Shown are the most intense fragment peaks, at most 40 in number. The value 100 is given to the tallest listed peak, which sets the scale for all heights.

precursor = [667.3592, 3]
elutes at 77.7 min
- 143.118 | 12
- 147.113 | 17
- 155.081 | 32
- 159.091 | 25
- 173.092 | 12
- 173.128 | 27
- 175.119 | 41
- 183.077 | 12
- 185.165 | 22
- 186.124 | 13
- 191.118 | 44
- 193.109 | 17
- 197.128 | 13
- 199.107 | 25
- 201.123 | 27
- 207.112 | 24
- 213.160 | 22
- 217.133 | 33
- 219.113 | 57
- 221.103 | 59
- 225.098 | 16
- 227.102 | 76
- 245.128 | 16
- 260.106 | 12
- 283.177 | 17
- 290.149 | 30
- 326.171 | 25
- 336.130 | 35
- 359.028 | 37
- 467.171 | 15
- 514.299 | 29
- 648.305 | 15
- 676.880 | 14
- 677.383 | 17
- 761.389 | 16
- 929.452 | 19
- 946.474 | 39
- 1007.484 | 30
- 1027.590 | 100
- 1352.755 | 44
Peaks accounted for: y9 (1027.590), b2 (219.113), a2 (191.118), y12 (1352.755), y1 (175.119), b3 (290.149), y9++ (514.299), internal-VPE (326.171), internal-PGK (283.177), y12++ 13C (677.383), y12++ (676.880), internal-AMG (260.106)
Call: FAAAMGVPEVPGKQLVTER [highly likely, 90%]
Mods: none
Theoretical neutral mass: 1999.0561 Da
Error: -0.2 ppm
Intensity explained: 38%
Bonds covered: 5 of 18
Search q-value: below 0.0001
Precursor neutral mass: 1999.056 Da
Order not shown by the fragments: F1-A2, A4-V7, P8-V10, P11-E18

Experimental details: Biological source: Equus caballus. Protease: trypsin. The spectra were recorded with HCD fragmentation.